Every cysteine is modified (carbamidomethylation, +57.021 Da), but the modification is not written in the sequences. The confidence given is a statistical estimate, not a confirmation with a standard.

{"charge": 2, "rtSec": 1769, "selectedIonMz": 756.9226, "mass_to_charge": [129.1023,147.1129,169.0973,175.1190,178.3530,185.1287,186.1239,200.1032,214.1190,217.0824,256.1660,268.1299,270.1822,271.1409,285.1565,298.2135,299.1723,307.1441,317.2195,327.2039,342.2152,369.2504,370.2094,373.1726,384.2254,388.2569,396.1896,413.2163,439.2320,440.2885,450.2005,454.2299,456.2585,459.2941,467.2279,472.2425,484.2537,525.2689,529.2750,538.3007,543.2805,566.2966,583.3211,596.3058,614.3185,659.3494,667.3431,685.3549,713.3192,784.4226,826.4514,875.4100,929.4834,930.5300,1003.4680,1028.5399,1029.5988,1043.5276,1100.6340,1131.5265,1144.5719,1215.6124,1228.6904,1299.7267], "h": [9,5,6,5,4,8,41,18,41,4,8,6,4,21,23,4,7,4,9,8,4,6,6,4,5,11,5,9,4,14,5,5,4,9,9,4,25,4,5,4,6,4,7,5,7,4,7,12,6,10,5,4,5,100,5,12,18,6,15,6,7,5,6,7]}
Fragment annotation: 147.1129 = y1 +K, 317.2195 = y3 +AV, 388.2569 = y4 +A, 459.2941 = y5 +A, 930.5300 = y10, 1029.5988 = y11 +V, 1100.6340 = y12 +A, 1228.6904 = y13 +Q, 1299.7267 = y14 +A, 214.1190 = b2 +NV, 285.1565 = b3 +A, 413.2163 = b4 +Q, 484.2537 = b5 +A, 583.3211 = b6 +V, 129.1023 = y1-H2O, 268.1299 = b3-NH3, 396.1896 = b4-NH3, 467.2279 = b5-NH3, 566.2966 = b6-NH3, 186.1239 = a2, 456.2585 = a5, 200.1032 = int AQ, 271.1409 = int AQA, 299.1723 = int VAQ, 370.2094 = int VAQA, 373.1726 = int PSTS, 472.2425 = int PSTSV, 543.2805 = int PSTSVA
Putative IDs:
1. NVAQAVPSTSVAAAVK: 0.99
Theoretical neutral mass: 1511.8308 Da
Mass error: -0.1 ppm
Backbone bonds with an ion: 9 of 15
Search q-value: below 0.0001
Residues the ladder does not order: N1-V2, P7-V11, A14-V15
Another precursor seems to contribute: ALLATNGNVNAAVER (2+, m/z 756.91): 175.1190 = y1, 185.1287 = b2, 298.2135 = b3, 369.2504 = b4, 659.3494 = y6, 929.4834 = y9, 1043.5276 = y10, 1144.5719 = y11, 1215.6124 = y12

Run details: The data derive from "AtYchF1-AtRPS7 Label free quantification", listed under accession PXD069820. The sample was sourced from Arabidopsis thaliana. Total protein from 11-day-old whole seedlings, chloroform-methanol precipitation, urea lysis, DTT/iodoacetamide, overnight tryptic digestion, C18 desalting; label-free LC-MS/MS on an Orbitrap Fusion Lumos. Sample conditions: material: whole seedlings; time: 11 days old. Cleaved with trypsin. Run on Orbitrap Fusion Lumos, fragmented with HCD.